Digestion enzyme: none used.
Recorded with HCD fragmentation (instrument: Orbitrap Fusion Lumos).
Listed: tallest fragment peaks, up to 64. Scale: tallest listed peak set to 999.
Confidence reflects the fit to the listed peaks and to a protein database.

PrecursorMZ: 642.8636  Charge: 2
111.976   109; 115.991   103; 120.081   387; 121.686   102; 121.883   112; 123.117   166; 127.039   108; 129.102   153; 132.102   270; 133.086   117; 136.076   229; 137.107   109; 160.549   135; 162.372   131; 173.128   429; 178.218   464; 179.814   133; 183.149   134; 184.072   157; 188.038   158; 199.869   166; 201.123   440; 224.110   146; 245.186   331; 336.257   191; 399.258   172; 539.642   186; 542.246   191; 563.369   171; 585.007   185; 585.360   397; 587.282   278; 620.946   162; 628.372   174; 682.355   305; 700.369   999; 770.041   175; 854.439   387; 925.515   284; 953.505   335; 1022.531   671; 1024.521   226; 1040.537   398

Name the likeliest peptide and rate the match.
[-17.0265]-QPYSKLPGVSLL (prob. 99%)

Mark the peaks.
132.102 (y1) | 136.076 (imm. Y) | 173.128 (int SL-CO) | 201.123 (int SL) | 245.186 (y2) | 585.360 (y6) | 587.282 (b5) | 682.355 (b6-H2O) | 700.369 (b6) | 854.439 (b8) | 925.515 (a9) | 953.505 (b9) | 1022.531 (b10-H2O) | 1040.537 (b10)

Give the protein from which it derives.
Ceramide glucosyltransferase (UGCG, Q16739), residues 45 to 56.

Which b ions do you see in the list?
b5, b6, b8, b9 and b10.